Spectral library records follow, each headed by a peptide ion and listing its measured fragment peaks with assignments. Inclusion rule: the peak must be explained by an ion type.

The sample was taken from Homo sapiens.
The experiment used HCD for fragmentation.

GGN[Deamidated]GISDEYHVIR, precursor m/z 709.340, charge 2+
```text
110.072|7 (imm. H);
115.051|11 (b2);
136.076|7 (imm. Y);
143.118|12 (internal-GI-CO);
158.093|3 (y1-NH3);
171.112|3 (internal-GI);
173.057|2 (internal-GN[Deamidated]);
175.119|24 (y1);
230.077|12 (b3);
237.134|2 (internal-HV);
269.088|3 (b4-H2O);
287.098|18 (b4);
288.203|20 (y2);
301.130|2 (internal-YH);
382.172|2 (b5-H2O);
387.271|15 (y3);
509.755|9 (y8 2+);
524.331|29 (y4);
687.394|31 (y5);
798.426|2 (y6-H2O);
816.434|27 (y6);
931.465|19 (y7);
1000.487|3 (y8-H2O);
1018.496|100 (y8);
1131.587|3 (y9)
```
Reliability: confident

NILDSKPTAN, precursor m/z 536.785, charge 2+
```text
133.061|5 (y1);
198.123|2 (internal-SK-H2O);
199.108|4 (internal-PT);
200.139|100 (a2);
204.097|2 (y2);
216.134|7 (internal-SK);
228.134|30 (b2);
270.145|2 (internal-PTA);
341.218|5 (b3);
385.173|4 (y4-NH3);
402.198|36 (y4);
426.233|4 (b8-H2O 2+);
527.783|2 (prec-H2O 2+);
528.277|2 (prec-NH3 2+);
530.295|4 (y5);
600.299|6 (y6-NH3);
617.324|18 (y6);
732.352|24 (y7);
827.424|2 (y8-H2O);
828.415|5 (y8-NH3);
845.436|49 (y8)
```
Reliability: confident

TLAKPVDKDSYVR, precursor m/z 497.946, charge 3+
```text
136.076|6 (imm. Y);
175.119|11 (y1);
187.145|100 (a2);
197.129|8 (b2-H2O);
200.140|14 (internal-AK);
215.139|17 (b2);
244.130|4 (internal-DK);
251.103|2 (internal-SY);
257.161|3 (y2-NH3);
274.188|3 (y2);
286.177|2 (b3);
312.156|9 (internal-PVD);
384.207|3 (y6 2+);
437.252|5 (y3);
440.251|8 (internal-KPVD);
441.720|3 (y7 2+);
491.254|4 (y8 2+);
491.756|4 (y8 2+ iso1);
524.284|27 (y4);
530.776|4 (y9-H2O 2+);
539.781|46 (y9 2+);
540.282|52 (y9 2+ iso1);
555.278|4 (internal-PVDKD);
603.829|5 (y10 2+);
604.330|8 (y10 2+ iso1);
639.310|27 (y5);
725.424|2 (b7);
767.406|11 (y6);
882.434|18 (y7);
981.502|6 (y8);
982.505|6 (y8 iso1);
1078.555|19 (y9);
1079.558|21 (y9 iso1)
```
Reliability: confident

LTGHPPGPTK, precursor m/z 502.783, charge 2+
```text
110.073|11 (imm. H);
129.103|2 (y1-H2O);
130.087|4 (y1-NH3);
147.114|7 (y1);
167.094|9 (internal-GH-CO);
187.146|8 (a2);
195.090|8 (internal-GH);
215.141|4 (b2);
248.163|1 (y2);
254.151|1 (b3-H2O);
296.137|9 (internal-TGH);
298.677|1 (y6 2+);
345.217|1 (y3);
367.206|8 (y7 2+);
381.227|18 (a4);
395.717|8 (y8 2+);
402.238|5 (y4);
409.220|16 (b4);
446.241|19 (y9 2+);
450.239|4 (internal-PPGPT);
481.284|2 (y5-H2O);
493.776|8 (prec-H2O 2+);
499.291|15 (y5);
506.277|2 (b5);
578.332|8 (y6-H2O);
596.345|100 (y6);
660.354|6 (b7);
733.405|1 (y7);
772.418|1 (y8-H2O);
790.422|15 (y8);
840.446|2 (b9-H2O);
891.477|9 (y9)
```
Reliability: confident

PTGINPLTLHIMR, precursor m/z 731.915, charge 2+
```text
110.072|7 (imm. H);
171.113|12 (a2);
175.119|7 (y1);
181.098|6 (b2-H2O);
183.150|6 (internal-PL-CO);
199.108|14 (b2);
211.145|12 (internal-PL);
228.136|2 (a3);
238.119|24 (b3-H2O);
251.150|4 (internal-LH);
256.130|24 (b3);
306.159|4 (y2);
341.221|28 (a4);
369.217|7 (b4);
419.244|5 (y3);
466.231|16 (b5-NH3);
483.262|5 (b5);
556.305|23 (y4);
562.340|5 (internal-PLTLH);
669.390|13 (y5);
675.418|4 (internal-PLTLHI);
770.438|18 (y6);
980.574|100 (y8);
1077.593|5 (y9-NH3);
1094.614|36 (y9)
```
Reliability: confident

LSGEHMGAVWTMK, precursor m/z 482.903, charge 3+
```text
110.072|50 (imm. H);
129.103|32 (y1-H2O);
130.087|28 (y1-NH3);
147.113|42 (y1);
159.092|27 (imm. W);
173.129|38 (a2);
201.124|17 (b2);
249.099|16 (internal-EH-H2O);
260.143|11 (y2-H2O);
267.110|13 (internal-EH);
269.108|25 (internal-HM);
278.154|45 (y2);
306.121|25 (internal-GEH-H2O);
324.131|35 (internal-GEH);
379.204|49 (y3);
383.169|22 (b8-H2O 2+);
411.164|39 (internal-SGEH);
530.759|39 (y9 2+);
547.273|11 (y4-H2O);
565.283|47 (y4);
623.790|11 (y11 2+);
658.303|8 (y12-H2O 2+);
667.308|37 (y12 2+);
735.388|10 (y6);
774.400|7 (y7-H2O);
783.353|9 (b8);
792.410|100 (y7);
923.451|62 (y8);
1060.510|9 (y9)
```
Reliability: confident